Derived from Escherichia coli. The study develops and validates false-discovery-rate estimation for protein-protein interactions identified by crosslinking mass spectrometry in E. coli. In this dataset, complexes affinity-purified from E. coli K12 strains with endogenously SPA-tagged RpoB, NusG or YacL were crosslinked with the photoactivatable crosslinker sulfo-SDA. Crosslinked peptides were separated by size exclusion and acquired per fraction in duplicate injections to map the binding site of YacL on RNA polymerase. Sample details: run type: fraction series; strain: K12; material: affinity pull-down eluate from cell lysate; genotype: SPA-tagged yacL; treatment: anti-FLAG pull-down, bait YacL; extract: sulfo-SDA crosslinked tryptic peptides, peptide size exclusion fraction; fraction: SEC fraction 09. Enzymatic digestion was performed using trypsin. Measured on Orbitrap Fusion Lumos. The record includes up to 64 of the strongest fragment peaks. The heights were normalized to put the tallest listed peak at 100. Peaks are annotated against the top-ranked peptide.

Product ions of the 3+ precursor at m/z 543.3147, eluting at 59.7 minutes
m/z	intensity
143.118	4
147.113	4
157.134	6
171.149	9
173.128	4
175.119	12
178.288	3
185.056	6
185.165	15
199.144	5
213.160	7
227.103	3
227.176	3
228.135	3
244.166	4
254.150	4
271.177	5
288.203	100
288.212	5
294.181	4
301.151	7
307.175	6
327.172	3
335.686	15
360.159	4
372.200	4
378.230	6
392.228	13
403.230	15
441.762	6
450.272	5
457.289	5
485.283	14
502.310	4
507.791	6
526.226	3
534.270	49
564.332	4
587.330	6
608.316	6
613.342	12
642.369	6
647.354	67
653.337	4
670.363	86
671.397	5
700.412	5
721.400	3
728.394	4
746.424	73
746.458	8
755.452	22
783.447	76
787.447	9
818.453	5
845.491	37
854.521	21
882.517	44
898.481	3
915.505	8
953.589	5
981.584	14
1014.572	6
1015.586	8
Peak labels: 171.149 is internal VV-CO, 175.119 is y1, 185.165 is internal LV-CO, 199.144 is internal VV, 213.160 is internal LV, 271.177 is y2-NH3, 288.203 is y2, 307.175 is b5++, 327.172 is b6-NH3++, 335.686 is b6++, 360.159 is internal LMD, 372.200 is b3, 392.228 is b7++, 403.230 is y3, 441.762 is b8++, 457.289 is a4, 485.283 is b4, 534.270 is y4, 613.342 is b5, 642.369 is a6, 647.354 is y5, 653.337 is b6-NH3, 670.363 is b6, 746.424 is y6, 755.452 is a7, 783.447 is b7, 845.491 is y7, 854.521 is a8, 882.517 is b8, 953.589 is a9, 981.584 is b9
Call: RQSLQGLVVLMDIR - secure, 99%
Mods: none; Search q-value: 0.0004; Protein match: Probable GTP-binding protein EngB (engB, Q8X8H0); Protein's organism: Escherichia coli; Order taken from the database: R1-S3